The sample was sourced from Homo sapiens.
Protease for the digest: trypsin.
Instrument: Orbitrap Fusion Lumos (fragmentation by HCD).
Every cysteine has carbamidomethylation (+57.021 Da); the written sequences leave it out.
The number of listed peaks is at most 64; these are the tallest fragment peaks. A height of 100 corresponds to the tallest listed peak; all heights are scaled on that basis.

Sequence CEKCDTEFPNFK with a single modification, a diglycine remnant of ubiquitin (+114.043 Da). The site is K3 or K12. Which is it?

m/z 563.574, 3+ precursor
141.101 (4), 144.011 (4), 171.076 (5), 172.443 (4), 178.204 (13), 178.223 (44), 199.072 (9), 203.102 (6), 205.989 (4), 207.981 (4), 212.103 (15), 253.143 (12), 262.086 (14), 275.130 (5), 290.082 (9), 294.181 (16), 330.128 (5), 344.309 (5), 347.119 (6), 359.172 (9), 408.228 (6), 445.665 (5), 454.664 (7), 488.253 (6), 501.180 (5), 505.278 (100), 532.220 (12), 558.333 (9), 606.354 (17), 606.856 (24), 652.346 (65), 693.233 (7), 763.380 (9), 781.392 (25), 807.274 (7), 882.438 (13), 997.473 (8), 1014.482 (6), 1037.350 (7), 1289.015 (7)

The site is K3: CEK(gg)CDTEFPNFK. A modification at K3 accounts for y4 at 505.278, y5 at 652.346 and y6 at 781.392, whereas one at K12 does not.

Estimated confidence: confident
Identified fragments: {"294.181": "y2", "408.228": "y3", "505.278": "y4", "253.143": "y4^2", "652.346": "y5", "781.392": "y6", "882.438": "y7", "997.473": "y8", "290.082": "b2", "532.220": "b3", "807.274": "b5", "454.664": "b6^2", "1037.350": "b7", "488.253": "y4-NH3", "763.380": "y6-H2O", "445.665": "b6-H2O^2", "262.086": "a2", "212.103": "internal PN", "359.172": "internal FPN"}